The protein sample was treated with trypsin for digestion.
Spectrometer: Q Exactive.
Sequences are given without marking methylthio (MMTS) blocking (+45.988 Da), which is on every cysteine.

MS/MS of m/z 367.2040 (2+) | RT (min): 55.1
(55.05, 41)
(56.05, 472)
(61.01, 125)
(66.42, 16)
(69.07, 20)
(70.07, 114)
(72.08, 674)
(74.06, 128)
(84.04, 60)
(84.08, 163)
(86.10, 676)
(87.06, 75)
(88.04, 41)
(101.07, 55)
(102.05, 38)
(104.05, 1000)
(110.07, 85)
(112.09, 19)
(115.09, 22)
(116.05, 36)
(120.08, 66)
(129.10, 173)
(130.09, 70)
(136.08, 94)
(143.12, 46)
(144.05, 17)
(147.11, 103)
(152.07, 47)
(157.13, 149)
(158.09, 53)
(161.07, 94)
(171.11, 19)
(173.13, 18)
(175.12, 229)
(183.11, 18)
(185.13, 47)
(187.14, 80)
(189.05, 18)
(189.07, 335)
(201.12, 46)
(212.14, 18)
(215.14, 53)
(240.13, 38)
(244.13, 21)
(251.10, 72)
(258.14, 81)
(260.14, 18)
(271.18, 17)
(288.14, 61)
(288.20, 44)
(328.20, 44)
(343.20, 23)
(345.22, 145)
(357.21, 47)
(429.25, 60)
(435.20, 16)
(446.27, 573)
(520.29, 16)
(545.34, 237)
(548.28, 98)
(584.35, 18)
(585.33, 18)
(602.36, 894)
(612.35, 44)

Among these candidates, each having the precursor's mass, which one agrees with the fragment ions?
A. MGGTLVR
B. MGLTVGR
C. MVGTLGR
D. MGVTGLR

It is D, MGVTGLR. Totals of matched b and y ions: 4 for A, 4 for B, 5 for C and 8 for D.

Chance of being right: 99%
Fragment annotation:
175.12: y1
288.20: y2
345.22: y3
446.27: y4
545.34: y5
602.36: y6
189.07: b2
288.14: b3
158.09: y1-NH3
271.18: y2-NH3
328.20: y3-NH3
429.25: y4-NH3
584.35: y6-H2O
585.33: y6-NH3
161.07: a2
260.14: a3
143.12: int(GL-CO)
171.11: int(GL)
173.13: int(VT-CO)
183.11: int(VT-H2O)
201.12: int(VT)
240.13: int(GVT-H2O)
258.14: int(GVT)
72.08: imm. V
74.06: imm. T
86.10: imm. L/I
104.05: imm. M
112.09: imm. R-NH3